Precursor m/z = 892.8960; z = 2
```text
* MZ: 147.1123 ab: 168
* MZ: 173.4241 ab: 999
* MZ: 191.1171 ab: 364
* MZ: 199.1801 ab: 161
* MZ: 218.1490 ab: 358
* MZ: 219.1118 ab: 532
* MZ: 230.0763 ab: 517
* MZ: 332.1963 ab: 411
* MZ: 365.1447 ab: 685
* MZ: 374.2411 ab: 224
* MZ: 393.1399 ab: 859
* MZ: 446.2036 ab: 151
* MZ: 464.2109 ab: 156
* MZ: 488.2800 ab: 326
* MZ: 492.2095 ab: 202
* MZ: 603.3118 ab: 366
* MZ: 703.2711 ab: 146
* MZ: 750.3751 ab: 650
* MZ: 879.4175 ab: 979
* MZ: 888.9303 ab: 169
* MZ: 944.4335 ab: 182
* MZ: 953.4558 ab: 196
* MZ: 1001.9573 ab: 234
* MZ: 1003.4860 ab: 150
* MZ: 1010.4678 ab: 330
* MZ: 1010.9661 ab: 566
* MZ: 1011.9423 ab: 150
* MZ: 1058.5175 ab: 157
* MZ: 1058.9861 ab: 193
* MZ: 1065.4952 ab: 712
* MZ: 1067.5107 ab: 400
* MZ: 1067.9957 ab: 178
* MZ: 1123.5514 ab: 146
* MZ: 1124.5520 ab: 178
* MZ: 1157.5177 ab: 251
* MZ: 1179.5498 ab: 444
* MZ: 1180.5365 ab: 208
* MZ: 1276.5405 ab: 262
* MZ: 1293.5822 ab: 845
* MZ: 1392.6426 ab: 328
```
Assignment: DGGYVNNWEFDNGVAK (confidence 99%)
Calculated mass: 1783.7802 Da
Share of listed intensity explained: 55%
Source protein: HMGL-like protein (CLOSTASPAR_01051, C0CVP8)
Position in protein: 13-28
Taxon: [Clostridium] asparagiforme
Peak identities: 879.4175 = y8 | 393.1399 = b4 | 1293.5822 = y11 | 1065.4952 = y9 | 365.1447 = a4 | 750.3751 = y7 | 230.0763 = b3 | 1179.5498 = y10 | 603.3118 = y6 | 218.1490 = y2 | 1392.6426 = y12 | 488.2800 = y5 | 374.2411 = y4 | 492.2095 = b5 | 147.1123 = y1 | 464.2109 = a5 | 703.2711 = b7-17

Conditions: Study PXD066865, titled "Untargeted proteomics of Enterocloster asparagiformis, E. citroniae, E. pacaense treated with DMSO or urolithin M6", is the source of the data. Experimental condition: material: cell lysate; treatment: vehicle (DMSO); time: 4 h. Digestion enzyme: trypsin. The instrument was Orbitrap Fusion.